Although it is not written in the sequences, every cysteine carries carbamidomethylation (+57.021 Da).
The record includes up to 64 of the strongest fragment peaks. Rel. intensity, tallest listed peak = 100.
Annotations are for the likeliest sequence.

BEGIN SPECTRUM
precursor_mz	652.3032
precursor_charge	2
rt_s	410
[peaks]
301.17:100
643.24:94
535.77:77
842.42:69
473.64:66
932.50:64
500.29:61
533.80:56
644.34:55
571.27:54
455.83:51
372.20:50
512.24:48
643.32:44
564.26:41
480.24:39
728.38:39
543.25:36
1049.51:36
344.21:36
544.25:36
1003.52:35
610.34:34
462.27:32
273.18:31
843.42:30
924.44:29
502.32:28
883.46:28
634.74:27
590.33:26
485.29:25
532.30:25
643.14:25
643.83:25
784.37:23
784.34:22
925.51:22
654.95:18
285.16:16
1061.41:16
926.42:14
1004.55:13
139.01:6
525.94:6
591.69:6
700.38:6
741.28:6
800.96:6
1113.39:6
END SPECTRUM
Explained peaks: 301.17 = b2, 643.24 = precursor-H2O²⁺, 842.42 = b7, 932.50 = y8, 372.20 = b3, 344.21 = a3, 1003.52 = y9, 462.27 = y4, 273.18 = a2, 843.42 = b7 M+1, 502.32 = y9²⁺, 485.29 = b4, 1004.55 = y9 M+1
Best match: HYALQNDSNNK, 90%
Formula: C54H82N18O20
Theoretical neutral mass: 1302.5953 Da
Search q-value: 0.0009
Protein match: Probable serine/threonine-protein kinase IKS1 (IKS1, P47042)
Taxon: Saccharomyces cerevisiae
Measured neutral mass: 1302.592 Da
Stretches of unproven order: H1-Y2, Q5-D7, S8-K11

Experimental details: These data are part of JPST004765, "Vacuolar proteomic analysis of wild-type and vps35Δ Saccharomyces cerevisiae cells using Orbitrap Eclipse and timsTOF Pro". Sample species: Saccharomyces cerevisiae. Vacuoles isolated from stationary-phase yeast cells; label-free LC-MS/MS acquired on Orbitrap Eclipse and timsTOF Pro for cross-validation. Sample details: strain: BY4741; material: isolated vacuoles; genotype: wild type; time: stationary phase. Digest: trypsin. Fragments were measured at unit resolution, so match them within 0.5 m/z.